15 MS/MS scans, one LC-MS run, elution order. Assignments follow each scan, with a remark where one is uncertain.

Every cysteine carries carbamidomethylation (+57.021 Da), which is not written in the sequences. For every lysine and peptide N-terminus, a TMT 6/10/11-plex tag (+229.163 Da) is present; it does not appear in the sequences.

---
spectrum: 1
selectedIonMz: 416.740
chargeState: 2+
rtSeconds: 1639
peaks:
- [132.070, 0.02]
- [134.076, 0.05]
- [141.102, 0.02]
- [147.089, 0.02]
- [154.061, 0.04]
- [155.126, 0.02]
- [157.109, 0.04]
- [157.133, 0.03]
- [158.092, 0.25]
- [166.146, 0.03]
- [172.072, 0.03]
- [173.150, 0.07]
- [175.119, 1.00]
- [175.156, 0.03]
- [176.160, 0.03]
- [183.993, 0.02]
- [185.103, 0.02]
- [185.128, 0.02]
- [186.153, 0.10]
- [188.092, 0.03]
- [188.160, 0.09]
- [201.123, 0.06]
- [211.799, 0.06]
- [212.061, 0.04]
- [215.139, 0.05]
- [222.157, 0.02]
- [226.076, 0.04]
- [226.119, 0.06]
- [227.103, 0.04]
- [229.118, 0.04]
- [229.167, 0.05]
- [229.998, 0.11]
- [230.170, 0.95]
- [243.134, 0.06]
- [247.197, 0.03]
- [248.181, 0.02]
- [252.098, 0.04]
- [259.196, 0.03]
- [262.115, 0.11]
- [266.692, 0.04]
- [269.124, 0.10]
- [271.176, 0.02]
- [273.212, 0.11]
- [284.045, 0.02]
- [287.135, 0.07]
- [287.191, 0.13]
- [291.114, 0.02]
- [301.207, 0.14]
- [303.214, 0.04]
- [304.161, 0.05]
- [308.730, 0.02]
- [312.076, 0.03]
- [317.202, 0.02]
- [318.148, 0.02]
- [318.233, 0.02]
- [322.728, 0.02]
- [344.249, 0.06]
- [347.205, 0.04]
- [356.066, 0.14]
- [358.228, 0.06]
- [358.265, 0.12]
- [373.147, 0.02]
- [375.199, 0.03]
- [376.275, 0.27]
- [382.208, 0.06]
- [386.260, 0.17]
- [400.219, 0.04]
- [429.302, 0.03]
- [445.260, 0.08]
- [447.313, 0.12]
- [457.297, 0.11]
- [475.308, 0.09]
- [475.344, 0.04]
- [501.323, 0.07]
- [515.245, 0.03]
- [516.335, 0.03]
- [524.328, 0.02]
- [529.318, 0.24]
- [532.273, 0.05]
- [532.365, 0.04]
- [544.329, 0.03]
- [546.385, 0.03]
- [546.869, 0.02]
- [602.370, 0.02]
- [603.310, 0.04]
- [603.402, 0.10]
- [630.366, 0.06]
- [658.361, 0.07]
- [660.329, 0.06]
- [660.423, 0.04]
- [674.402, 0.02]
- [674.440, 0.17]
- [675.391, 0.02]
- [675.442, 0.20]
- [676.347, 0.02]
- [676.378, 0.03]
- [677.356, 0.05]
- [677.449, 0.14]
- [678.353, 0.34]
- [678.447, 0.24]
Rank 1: no confident match

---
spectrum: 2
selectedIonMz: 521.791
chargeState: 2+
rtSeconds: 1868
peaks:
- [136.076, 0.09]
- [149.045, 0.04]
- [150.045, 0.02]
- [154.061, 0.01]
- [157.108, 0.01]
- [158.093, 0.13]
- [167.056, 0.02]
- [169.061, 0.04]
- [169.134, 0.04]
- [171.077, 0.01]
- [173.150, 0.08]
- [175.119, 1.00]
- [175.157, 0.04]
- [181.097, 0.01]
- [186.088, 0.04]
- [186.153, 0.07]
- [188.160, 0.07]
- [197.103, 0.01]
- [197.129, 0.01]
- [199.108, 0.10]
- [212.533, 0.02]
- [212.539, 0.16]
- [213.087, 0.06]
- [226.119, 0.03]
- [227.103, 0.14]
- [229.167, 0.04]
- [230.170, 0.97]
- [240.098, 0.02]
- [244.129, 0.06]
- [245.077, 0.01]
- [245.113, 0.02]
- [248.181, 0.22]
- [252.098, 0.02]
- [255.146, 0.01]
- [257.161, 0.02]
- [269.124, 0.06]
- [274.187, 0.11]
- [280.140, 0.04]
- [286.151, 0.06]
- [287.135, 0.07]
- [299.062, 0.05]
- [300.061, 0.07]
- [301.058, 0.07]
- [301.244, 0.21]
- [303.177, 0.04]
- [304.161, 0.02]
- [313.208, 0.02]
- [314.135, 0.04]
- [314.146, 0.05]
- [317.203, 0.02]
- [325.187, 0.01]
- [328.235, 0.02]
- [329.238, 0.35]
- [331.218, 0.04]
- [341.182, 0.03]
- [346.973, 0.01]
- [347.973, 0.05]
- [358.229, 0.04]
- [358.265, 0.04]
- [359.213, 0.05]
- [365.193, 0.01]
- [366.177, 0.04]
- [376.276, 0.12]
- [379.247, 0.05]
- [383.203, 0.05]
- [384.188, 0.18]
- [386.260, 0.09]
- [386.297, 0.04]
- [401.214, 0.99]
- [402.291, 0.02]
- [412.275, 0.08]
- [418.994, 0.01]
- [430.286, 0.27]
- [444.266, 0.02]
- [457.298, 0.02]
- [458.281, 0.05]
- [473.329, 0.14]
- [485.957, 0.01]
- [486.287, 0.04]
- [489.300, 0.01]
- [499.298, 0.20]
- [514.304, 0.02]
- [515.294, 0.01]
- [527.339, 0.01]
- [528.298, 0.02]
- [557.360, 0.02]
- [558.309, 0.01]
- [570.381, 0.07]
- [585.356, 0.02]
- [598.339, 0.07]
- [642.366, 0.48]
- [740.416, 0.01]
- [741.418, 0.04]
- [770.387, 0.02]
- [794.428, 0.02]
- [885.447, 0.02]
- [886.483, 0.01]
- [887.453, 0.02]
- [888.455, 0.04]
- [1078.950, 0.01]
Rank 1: VTPDPER
Estimated confidence: 0.85
Not ruled out: another sequence or form (0.15)
Peak identities:
157.108  y1-H2O
158.093  y1-NH3
175.119  y1
181.097  int TP-H2O
199.108  int TP
213.087  int PD
227.103  int PE
230.170  cleaved tag
286.151  y2-H2O
287.135  y2-NH3
301.244  a1
304.161  y2
314.135  int TPD
329.238  b1
383.203  y3-H2O
384.188  y3-NH3
401.214  y3
402.291  a2
412.275  b2-H2O
430.286  b2
527.339  b3
642.366  b4

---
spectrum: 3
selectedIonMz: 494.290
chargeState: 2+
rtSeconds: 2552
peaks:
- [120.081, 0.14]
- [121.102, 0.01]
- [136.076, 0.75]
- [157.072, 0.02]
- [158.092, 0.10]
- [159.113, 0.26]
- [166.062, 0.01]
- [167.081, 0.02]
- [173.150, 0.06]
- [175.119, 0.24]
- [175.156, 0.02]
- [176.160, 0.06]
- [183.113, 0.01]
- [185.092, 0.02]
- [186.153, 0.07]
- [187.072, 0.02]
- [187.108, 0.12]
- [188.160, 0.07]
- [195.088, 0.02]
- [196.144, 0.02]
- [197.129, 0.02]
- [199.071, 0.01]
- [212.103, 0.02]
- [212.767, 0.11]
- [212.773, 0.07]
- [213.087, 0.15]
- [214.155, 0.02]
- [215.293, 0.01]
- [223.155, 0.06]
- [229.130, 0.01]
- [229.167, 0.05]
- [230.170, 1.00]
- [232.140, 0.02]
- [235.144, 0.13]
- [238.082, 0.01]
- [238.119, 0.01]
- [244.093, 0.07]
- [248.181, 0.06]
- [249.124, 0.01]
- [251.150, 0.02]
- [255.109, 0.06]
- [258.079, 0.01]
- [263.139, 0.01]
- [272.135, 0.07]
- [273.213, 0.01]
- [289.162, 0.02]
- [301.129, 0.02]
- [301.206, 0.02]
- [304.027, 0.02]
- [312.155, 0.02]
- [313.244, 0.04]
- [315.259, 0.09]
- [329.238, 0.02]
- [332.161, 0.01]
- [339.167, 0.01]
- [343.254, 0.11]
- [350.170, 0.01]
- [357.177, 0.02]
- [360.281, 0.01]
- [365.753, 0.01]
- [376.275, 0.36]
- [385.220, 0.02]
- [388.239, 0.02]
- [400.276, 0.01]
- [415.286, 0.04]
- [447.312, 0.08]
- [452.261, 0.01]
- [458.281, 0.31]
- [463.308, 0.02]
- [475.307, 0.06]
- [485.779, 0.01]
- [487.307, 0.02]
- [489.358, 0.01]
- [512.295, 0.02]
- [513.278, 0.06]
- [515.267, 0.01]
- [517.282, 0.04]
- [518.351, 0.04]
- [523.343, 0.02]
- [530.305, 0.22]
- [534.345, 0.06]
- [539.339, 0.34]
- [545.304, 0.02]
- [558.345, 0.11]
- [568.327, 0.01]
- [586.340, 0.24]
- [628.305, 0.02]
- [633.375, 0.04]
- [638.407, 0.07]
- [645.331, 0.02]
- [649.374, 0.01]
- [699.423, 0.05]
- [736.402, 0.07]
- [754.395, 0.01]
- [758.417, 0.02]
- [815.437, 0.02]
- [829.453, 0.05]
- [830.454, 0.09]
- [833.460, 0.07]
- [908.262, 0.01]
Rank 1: LDGALNR
Estimated confidence: 0.30
Not ruled out: LDGAINR (0.30); another sequence or form (0.40)
Peak identities (top candidate):
158.092  y1-NH3
175.119  y1
230.170  cleaved tag
244.093  int DGA
272.135  y2-NH3
289.162  y2
315.259  a1
343.254  b1
357.177  int DGAL
385.220  y3-NH3
458.281  b2
485.779  prec-NH3²⁺
487.307  a3
513.278  y5-NH3
530.305  y5
558.345  a4
568.327  b4-H2O
586.340  b4
628.305  y6-NH3
645.331  y6
699.423  b5

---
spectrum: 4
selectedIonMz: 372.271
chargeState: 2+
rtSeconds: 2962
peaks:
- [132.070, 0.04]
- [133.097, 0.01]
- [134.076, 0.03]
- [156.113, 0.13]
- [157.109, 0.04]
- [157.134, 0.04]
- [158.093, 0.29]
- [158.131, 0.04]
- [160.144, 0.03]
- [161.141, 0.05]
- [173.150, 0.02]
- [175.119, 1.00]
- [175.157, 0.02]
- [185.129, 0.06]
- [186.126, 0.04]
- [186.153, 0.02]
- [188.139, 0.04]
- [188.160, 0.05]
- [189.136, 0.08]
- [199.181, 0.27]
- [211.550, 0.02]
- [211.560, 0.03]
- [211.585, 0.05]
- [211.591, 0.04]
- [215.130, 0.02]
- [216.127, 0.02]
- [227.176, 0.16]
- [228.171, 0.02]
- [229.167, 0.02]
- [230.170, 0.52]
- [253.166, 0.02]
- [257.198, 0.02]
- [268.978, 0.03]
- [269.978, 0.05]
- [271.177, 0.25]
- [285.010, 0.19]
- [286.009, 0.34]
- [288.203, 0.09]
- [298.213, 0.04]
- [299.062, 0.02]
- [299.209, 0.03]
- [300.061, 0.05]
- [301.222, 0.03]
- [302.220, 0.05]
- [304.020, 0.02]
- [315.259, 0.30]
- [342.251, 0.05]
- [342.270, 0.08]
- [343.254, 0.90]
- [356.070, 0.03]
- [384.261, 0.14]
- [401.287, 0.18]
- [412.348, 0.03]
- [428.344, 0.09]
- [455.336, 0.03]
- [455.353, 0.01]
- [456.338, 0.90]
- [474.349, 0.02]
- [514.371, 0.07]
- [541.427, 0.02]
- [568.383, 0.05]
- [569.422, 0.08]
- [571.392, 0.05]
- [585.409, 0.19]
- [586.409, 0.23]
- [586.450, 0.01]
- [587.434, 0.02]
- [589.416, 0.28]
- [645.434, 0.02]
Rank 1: no confident match

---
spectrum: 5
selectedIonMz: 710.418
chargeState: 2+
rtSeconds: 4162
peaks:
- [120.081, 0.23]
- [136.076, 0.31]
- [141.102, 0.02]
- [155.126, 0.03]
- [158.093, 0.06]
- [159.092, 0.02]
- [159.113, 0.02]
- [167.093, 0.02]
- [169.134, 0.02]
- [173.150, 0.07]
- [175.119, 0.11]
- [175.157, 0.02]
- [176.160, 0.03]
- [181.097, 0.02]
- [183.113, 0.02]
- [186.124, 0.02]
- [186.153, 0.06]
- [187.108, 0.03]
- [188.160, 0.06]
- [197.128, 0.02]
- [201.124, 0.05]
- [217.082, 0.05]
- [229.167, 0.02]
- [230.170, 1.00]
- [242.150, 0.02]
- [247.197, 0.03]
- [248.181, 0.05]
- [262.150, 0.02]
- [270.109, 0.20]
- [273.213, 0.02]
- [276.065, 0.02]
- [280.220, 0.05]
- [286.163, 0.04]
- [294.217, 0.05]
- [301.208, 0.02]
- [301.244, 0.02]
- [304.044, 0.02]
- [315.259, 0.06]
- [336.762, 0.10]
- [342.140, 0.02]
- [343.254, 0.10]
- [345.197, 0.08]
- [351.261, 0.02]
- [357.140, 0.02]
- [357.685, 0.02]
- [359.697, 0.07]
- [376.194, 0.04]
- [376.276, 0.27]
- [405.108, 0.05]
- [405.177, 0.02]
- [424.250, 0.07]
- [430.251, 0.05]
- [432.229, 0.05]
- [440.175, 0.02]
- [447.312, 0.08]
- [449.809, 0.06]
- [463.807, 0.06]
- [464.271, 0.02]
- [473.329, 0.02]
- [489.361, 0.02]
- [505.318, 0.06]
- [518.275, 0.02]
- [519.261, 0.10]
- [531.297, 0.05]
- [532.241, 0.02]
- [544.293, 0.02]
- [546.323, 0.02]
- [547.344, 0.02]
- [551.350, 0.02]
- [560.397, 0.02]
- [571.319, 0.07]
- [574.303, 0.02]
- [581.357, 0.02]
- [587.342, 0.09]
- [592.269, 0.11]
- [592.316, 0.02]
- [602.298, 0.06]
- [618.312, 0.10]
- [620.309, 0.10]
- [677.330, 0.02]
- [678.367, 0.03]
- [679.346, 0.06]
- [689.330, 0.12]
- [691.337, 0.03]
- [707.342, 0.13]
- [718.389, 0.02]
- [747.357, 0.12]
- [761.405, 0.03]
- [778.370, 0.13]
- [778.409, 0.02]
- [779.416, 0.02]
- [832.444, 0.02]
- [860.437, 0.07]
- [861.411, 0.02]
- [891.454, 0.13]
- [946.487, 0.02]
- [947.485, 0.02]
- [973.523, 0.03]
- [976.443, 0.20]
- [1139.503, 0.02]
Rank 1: ICDELIAK
Estimated confidence: 0.70
Not ruled out: another sequence or form (0.30)
Peak identities:
230.170  cleaved tag
315.259  a1
343.254  b1
376.276  y1
447.312  y2
560.397  y3
618.312  b3
747.357  b4
832.444  a5
860.437  b5
973.523  b6

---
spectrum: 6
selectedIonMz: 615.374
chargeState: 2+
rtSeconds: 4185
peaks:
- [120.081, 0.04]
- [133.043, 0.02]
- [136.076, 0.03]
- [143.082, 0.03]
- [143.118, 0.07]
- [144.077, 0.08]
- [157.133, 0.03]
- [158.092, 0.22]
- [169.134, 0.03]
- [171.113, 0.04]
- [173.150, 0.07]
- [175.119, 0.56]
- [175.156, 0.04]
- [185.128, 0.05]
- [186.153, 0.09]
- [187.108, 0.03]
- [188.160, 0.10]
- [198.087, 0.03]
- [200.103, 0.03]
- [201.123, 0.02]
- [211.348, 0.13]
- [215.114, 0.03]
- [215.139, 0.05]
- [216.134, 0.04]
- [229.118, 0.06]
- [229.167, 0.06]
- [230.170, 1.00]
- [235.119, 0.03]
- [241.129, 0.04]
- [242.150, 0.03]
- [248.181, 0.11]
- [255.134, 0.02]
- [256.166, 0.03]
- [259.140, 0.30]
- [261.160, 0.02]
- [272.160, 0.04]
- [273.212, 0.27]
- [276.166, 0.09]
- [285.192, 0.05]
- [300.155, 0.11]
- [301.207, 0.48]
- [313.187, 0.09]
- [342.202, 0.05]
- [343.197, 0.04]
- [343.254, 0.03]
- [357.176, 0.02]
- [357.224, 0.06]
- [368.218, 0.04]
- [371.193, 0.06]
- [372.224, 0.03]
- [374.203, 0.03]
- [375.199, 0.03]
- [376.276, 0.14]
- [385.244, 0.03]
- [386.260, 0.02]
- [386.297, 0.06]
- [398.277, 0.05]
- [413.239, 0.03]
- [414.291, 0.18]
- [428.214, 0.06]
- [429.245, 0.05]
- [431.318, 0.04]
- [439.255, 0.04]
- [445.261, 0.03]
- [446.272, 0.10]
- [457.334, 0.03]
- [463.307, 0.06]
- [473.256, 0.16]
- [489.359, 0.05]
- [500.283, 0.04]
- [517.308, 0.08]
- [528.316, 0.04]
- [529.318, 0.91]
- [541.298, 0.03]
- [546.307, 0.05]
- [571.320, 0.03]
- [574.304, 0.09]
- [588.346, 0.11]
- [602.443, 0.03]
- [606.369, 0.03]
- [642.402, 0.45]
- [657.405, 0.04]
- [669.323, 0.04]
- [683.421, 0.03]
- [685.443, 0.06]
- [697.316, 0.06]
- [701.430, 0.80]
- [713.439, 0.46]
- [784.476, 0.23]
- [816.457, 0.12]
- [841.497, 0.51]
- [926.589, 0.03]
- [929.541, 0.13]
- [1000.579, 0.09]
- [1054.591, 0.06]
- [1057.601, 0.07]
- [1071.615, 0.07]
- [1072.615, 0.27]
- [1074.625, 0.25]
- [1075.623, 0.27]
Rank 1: ALDLAAGITR
Estimated confidence: 0.99
Peak identities:
143.082  int AA
143.118  int GI-CO
157.133  int LA-CO
158.092  y1-NH3
171.113  int GI
175.119  y1
185.128  int LA
200.103  int AAG
201.123  int LD-CO
215.139  int IT
229.118  int LD
230.170  cleaved tag
242.150  int AGI
256.166  int LAA
259.140  y2-NH3
272.160  int GIT
273.212  a1
276.166  y2
300.155  int DLA
301.207  b1
313.187  int LAAG
342.202  int LDL
343.197  int AGIT
371.193  int DLAA
372.224  y3-NH3
386.297  a2
413.239  int LDLA
414.291  b2
429.245  y4-NH3
446.272  y4
500.283  y5-NH3
517.308  y5
529.318  b3
571.320  y6-NH3
588.346  y6
606.369  prec-H2O²⁺
642.402  b4
683.421  y7-H2O
685.443  a5
701.430  y7
713.439  b5
784.476  b6
816.457  y8
841.497  b7
929.541  y9

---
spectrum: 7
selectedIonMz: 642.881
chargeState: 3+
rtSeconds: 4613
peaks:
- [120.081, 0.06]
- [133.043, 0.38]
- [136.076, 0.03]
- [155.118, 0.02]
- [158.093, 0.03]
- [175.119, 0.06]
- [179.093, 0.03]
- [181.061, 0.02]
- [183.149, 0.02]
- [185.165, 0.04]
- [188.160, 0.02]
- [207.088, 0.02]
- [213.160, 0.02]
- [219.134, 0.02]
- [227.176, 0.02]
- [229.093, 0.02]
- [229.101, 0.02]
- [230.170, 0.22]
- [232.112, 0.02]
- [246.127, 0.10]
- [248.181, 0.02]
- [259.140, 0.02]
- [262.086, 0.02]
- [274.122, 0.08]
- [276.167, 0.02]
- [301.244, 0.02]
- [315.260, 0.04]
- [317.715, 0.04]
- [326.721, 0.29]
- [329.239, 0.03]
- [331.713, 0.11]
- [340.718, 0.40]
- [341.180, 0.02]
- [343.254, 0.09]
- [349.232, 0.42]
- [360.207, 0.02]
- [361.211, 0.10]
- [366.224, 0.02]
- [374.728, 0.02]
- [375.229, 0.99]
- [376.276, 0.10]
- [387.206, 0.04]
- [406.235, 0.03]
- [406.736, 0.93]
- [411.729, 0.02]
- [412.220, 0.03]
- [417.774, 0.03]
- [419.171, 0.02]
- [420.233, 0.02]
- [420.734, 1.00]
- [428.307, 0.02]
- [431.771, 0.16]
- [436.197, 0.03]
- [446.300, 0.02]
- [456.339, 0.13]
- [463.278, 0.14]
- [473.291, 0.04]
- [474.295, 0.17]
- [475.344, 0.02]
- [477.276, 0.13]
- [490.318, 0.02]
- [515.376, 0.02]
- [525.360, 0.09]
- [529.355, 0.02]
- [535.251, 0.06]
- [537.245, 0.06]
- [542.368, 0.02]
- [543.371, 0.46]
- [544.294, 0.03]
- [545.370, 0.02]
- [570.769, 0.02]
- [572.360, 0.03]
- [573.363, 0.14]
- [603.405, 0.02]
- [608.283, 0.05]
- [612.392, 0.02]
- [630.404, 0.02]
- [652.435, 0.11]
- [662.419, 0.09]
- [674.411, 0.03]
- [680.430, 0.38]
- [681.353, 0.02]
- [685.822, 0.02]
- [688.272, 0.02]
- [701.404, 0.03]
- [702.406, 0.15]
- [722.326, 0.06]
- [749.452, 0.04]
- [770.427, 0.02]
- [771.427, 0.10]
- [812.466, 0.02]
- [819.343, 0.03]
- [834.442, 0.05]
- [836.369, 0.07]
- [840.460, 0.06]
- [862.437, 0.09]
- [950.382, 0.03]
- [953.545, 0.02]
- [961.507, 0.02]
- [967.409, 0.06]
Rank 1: unknown
Seems to contain ions of: MIVECVMNNATCTR (3+), giving y1 175.119, y2 276.167, y3 436.197, b2 474.295, y4 537.245, b3 573.363, y5 608.283, b4 702.406, y6 722.326, y7 836.369, b5 862.437, b6 961.507, y8 967.409

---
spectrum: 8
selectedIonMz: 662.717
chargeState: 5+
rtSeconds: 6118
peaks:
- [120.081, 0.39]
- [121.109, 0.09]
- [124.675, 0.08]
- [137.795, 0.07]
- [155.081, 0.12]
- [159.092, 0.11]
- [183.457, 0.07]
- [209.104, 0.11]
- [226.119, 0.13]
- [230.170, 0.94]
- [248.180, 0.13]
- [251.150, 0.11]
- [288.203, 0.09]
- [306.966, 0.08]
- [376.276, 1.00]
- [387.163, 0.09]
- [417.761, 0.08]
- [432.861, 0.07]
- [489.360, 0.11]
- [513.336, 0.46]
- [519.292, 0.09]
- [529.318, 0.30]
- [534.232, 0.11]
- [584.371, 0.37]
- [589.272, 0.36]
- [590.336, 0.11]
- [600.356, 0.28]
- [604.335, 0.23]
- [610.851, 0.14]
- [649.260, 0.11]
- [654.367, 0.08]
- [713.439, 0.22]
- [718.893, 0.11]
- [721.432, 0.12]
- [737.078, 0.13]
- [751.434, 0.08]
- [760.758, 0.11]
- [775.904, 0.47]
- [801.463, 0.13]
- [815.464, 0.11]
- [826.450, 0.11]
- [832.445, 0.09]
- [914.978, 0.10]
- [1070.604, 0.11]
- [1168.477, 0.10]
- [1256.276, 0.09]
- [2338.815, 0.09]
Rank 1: no peptide assigned

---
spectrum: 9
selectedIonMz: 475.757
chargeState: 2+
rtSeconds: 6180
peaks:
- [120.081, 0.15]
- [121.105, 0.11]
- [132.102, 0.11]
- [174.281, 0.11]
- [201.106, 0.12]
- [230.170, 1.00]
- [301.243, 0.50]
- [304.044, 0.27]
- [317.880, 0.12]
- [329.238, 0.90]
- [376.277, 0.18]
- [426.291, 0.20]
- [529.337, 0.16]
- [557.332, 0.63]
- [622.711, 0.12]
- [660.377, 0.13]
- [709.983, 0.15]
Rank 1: no confident match

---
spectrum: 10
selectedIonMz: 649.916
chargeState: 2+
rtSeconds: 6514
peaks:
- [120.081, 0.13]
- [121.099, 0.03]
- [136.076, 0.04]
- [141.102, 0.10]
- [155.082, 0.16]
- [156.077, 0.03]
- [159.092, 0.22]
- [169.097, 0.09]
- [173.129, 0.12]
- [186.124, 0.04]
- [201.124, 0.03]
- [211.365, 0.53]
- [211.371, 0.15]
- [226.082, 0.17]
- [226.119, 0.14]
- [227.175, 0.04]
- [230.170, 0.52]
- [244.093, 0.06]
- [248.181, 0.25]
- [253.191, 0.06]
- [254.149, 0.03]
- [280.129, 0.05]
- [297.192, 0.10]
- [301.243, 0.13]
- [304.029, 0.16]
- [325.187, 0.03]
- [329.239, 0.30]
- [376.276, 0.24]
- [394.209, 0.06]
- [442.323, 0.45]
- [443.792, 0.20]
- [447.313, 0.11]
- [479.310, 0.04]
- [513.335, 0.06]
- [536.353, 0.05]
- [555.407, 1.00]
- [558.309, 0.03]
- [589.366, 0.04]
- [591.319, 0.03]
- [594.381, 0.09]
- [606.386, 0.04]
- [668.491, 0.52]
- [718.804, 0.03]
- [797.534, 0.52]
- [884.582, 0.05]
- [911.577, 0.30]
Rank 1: none found

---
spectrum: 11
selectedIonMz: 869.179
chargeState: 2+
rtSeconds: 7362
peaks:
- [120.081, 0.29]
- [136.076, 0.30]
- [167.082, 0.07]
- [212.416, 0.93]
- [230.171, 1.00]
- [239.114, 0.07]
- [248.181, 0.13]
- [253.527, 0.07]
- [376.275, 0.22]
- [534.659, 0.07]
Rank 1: no peptide assigned

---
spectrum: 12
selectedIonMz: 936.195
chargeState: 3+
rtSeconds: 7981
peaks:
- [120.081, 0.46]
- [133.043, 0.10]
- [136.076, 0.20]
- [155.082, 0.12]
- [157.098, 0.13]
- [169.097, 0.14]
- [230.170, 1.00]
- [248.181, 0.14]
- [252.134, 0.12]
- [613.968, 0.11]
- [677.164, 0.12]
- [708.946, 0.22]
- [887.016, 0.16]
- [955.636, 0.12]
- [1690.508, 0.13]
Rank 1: unassigned

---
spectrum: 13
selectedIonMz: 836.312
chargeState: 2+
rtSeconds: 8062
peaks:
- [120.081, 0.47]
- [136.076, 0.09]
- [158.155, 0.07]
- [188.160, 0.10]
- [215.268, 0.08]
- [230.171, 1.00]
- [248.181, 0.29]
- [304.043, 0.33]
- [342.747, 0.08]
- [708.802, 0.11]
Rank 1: unassigned

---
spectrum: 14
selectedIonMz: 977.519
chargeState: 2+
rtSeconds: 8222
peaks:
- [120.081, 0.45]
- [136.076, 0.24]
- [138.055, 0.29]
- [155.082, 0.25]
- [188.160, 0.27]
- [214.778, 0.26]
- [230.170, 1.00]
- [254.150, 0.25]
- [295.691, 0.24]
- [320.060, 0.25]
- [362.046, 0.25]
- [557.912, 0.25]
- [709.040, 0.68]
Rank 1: no confident match

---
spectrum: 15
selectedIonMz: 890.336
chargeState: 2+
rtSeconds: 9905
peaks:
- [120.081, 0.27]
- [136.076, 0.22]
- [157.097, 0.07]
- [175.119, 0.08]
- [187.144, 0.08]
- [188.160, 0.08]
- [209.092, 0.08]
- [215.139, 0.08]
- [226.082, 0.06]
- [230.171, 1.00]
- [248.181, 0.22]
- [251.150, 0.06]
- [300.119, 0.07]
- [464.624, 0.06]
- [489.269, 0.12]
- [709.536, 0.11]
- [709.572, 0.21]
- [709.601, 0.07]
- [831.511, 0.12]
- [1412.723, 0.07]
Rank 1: unidentified

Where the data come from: Sample organism: Mus musculus. Experimental condition: material: liver. Peptides were generated by digestion with trypsin. Instrument used: Q Exactive HF.